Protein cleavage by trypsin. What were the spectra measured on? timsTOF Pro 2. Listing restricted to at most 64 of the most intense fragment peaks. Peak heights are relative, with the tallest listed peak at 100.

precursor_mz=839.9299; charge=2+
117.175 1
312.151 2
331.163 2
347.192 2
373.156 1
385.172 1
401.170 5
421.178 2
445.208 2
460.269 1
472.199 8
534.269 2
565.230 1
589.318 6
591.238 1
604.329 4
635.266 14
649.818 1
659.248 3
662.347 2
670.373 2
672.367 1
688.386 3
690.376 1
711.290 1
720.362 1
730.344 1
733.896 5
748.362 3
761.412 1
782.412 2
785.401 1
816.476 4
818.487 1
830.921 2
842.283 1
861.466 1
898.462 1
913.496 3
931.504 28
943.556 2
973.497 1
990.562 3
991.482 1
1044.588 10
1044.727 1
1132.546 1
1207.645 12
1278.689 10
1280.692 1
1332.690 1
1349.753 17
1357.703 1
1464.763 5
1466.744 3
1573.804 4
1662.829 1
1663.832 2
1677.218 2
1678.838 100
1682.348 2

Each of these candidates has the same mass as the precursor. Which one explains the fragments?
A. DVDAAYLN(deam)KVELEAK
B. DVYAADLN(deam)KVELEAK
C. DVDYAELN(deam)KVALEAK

Final answer: A, DVDAAYLN(deam)KVELEAK. The counts of b and y ions that match are 19 for A, 13 for B and 6 for C.

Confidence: high, 98%
Explained peaks: y3 at 347.192; b4 at 401.170; y4 at 460.269; b5 at 472.199; y5 at 589.318; y10++ at 604.329; b6 at 635.266; y6-H2O at 670.373; y6 at 688.386; b7-H2O at 730.344; b7 at 748.362; y14++ at 782.412; y7 at 816.476; precursor-H2O++ at 830.921; y8-H2O at 913.496; y8 at 931.504; b9 at 991.482; y9 at 1044.588; y10 at 1207.645; y11 at 1278.689; b12 at 1332.690; y12 at 1349.753; y13 at 1464.763